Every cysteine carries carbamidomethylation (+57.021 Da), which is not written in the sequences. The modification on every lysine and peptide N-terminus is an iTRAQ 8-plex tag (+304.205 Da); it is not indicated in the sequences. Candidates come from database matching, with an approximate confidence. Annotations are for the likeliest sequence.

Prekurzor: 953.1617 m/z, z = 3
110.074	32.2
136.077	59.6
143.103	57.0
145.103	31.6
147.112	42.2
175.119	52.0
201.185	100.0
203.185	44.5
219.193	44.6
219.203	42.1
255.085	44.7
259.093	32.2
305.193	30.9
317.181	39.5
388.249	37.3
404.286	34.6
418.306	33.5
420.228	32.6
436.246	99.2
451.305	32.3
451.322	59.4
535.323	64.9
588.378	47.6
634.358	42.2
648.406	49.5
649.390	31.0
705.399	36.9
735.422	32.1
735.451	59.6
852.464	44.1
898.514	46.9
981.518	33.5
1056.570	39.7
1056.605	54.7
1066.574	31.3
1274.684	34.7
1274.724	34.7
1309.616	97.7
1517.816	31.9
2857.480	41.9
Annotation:
y1 +K: 451.322
y2 +H: 588.378
y4 +YF: 898.514
b1 +M: 436.246
b2 +V: 535.323
b3 +L: 648.406
b4 +S: 735.451
b10: 1309.616
precursor: 2857.480
immonium H: 110.074
immonium Y: 136.077
Proposed sequence: MVLSGEGSDEIFGGYLYFHK
Assignment confidence: 90%
Modified residues: only the fixed ones
Precursor error: +0.5 ppm
Bonds covered: 8 of 19
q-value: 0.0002

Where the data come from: The biological source of the sample is Arachis hypogaea. Sample details: run type: fraction series; material: shell; extract: high-pH reversed-phase peptide fraction; itraq channels: mixed treatment conditions. Digested with trypsin. The data come from TripleTOF 5600.